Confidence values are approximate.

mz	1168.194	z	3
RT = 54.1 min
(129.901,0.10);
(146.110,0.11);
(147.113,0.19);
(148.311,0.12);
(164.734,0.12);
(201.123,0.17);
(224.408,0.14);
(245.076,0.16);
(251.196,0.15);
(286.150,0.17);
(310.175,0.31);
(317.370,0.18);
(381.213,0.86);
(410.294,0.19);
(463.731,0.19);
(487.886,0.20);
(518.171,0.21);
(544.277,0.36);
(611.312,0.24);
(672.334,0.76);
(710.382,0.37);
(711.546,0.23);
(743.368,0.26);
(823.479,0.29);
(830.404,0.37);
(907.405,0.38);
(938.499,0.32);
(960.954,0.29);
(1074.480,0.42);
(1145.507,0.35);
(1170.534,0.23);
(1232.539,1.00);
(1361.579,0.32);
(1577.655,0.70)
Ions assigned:
- y(12), 1232.539
- y(3), 381.213
- y(6), 672.334
- y(15), 1577.655
- y(10), 1074.480
- y(8), 830.404
- b(6), 710.382
- y(4), 544.277
- y(11), 1145.507
- b(8), 938.499
- y(13), 1361.579
- y(2), 310.175
- y(7), 743.368
- b(5), 611.312
- b(21)-H2O²⁺, 1170.534
- y(1), 147.113
- b(2), 286.150
- internal LS, 201.123
- internal ED, 245.076
Top hit: ERPEVVLDSDAEDLEDLSEESADESAGAYAYK
Estimated confidence: 0.99
Lower-ranked matches: none
Molecular formula: C147H224N36O63
Calculated monoisotopic mass: 3501.5431 Da
Backbone bonds with an ion: 16 of 31
Precursor neutral mass: 3501.560 Da

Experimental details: The sample comes from Homo sapiens. Protein cleavage by trypsin. Ions fragmented via HCD.